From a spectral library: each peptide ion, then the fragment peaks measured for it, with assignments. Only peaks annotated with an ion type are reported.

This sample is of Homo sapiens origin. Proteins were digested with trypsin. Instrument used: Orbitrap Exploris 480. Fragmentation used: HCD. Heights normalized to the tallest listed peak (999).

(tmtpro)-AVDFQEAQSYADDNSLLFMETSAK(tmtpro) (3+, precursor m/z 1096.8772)
590.3464,999 "b3"
451.3199,879 "y1"
994.5154,708 "b6"
865.4724,615 "b5"
1065.5530,590 "b7"
522.3570,580 "y2"
737.4149,575 "b4"
609.3886,486 "y3"
120.0809,441 "F immonium"
710.4370,439 "y4"
1193.6121,403 "b8"
475.3195,362 "b2"
376.2522,348 "b1"
839.4800,340 "y5"
136.0758,298 "Y immonium"
970.5182,291 "y6"
1117.5862,240 "y7"
305.2144,194 "cleaved tag"
1280.6428,166 "b9"
1230.6719,133 "y8"
1262.6370,127 "b9-H2O"
258.1082,125 "QE internal"
261.1598,116 "LF internal"
1425.6885,109 "b10-H2O"
198.0875,103 "QS-H2O internal"
269.1248,100 "AQS-H2O internal"
251.1212,96 "FM-CO internal"
223.1078,92 "SY-CO internal"
202.0823,91 "NS internal"
821.4703,89 "y5-H2O"
709.4227,85 "a4"
432.1360,83 "DDNS internal"
348.2570,80 "a1"
299.0986,78 "DNS-H2O internal"
1443.7159,77 "b10"
837.4783,74 "a5"
276.1341,73 "FQ internal"
200.1030,72 "AQ internal"
251.1030,72 "SY internal"
317.1096,71 "DNS internal"
1165.6141,70 "a8"
216.0980,68 "QS internal"
966.5192,68 "a6"
235.1078,64 "YA internal"
1514.7458,61 "b11"
329.1461,59 "QEA internal"
233.1648,52 "LF-CO internal"
261.0908,52 "ME internal"
230.0773,51 "DN internal"
231.0613,51 "DD internal"
465.1612,49 "YADD internal"
287.1346,48 "AQS internal"
311.1350,47 "QEA-H2O internal"
233.0955,45 "ME-CO internal"
1037.5571,45 "a7"
315.1667,45 "NSL internal"
1629.7664,44 "b12"
391.1614,43 "DFQ internal"
692.4278,41 "y4-H2O"
350.1342,40 "YAD internal"
279.1158,38 "FM internal"
Match confidence: firm, 99%

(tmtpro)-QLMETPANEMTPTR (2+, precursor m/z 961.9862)
433.2730,999 "b1"
1016.4822,682 "y9"
1117.5298,540 "y10"
175.1190,511 "y1"
806.4398,485 "b4"
605.3074,408 "y5"
373.2195,398 "y3"
1377.6130,372 "y12"
1490.6971,368 "y13"
356.1927,366 "y3-NH3"
546.3563,365 "b2"
907.4877,359 "b5"
405.2775,328 "a1"
305.2148,314 "cleaved tag"
412.1827,278 "PANE internal"
677.3973,258 "b3"
1246.5743,197 "y11"
283.1398,187 "PAN internal"
474.2674,153 "y4"
199.1081,140 "TP internal"
644.2702,133 "PANEMT internal"
518.3633,128 "a2"
734.3492,126 "y6"
999.4551,121 "y9-NH3"
112.0870,118 "R-NH3 immonium"
259.1404,108 "y2-NH3"
831.3661,108 "y7-NH3"
543.2236,94 "PANEM internal"
848.3942,94 "y7"
778.4457,89 "a4"
889.4767,84 "b5-H2O"
158.0926,81 "y1-NH3"
244.0932,80 "NE internal"
1228.5637,77 "y11-H2O"
384.1870,74 "TPAN internal"
171.1128,69 "TP-CO internal"
476.1812,63 "NEMT internal"
169.0972,62 "PA internal"
649.4026,53 "a3"
457.2407,52 "y4-NH3"
181.0975,51 "TP-H2O internal"
1100.5046,49 "y10-NH3"
1075.5824,44 "b7"
953.4679,42 "p-NH3++"
587.2979,42 "y5-H2O"
1099.5269,42 "y10-H2O"
Match confidence: firm, 99%

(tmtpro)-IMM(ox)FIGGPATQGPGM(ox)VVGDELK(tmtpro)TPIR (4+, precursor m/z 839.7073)
120.0809,999 "F immonium"
696.3744,682 "b3"
843.4427,663 "b4"
549.3386,546 "b2"
418.2988,542 "b1"
1070.5714,371 "b7"
212.1030,291 "GGP internal"
884.5197,258 "y14-CH4SO++"
1332.7844,258 "y9"
175.1192,256 "y1"
155.0818,240 "GP internal"
666.8941,240 "y9++"
913.0283,233 "y15-CH4SO++"
956.5242,231 "b5"
305.2149,222 "cleaved tag"
1431.8459,214 "y10"
716.4285,203 "y10++"
385.2558,200 "y3"
141.1025,196 "PA-CO internal"
169.0976,187 "PA internal"
779.4456,185 "b4-CH4SO"
632.3749,176 "b3-CH4SO"
390.3040,175 "a1"
252.1344,174 "PAT-H2O internal"
1013.5466,169 "b6"
270.1446,165 "PAT internal"
1160.7296,156 "y7"
945.0269,146 "y15++"
815.4480,145 "a4"
1006.5721,139 "b7-CH4SO"
892.5301,127 "b5-CH4SO"
949.5518,118 "b6-CH4SO"
226.1190,110 "GPA internal"
765.9652,108 "y11++"
384.1882,103 "TQGP internal"
916.5236,99 "y14++"
1530.9252,98 "y11"
1031.6891,85 "y6"
486.3033,82 "y4"
302.1174,76 "PGM(ox) internal"
581.3691,76 "y7++ isotope"
173.0925,74 "AT internal"
287.1353,69 "TQG internal"
580.8686,65 "y7++"
398.2032,62 "PATQ internal"
283.1407,60 "QGP internal"
230.1136,59 "TQ internal"
918.6085,55 "y5"
1275.7565,49 "y8"
171.1134,44 "IG internal"
Match confidence: good, 95%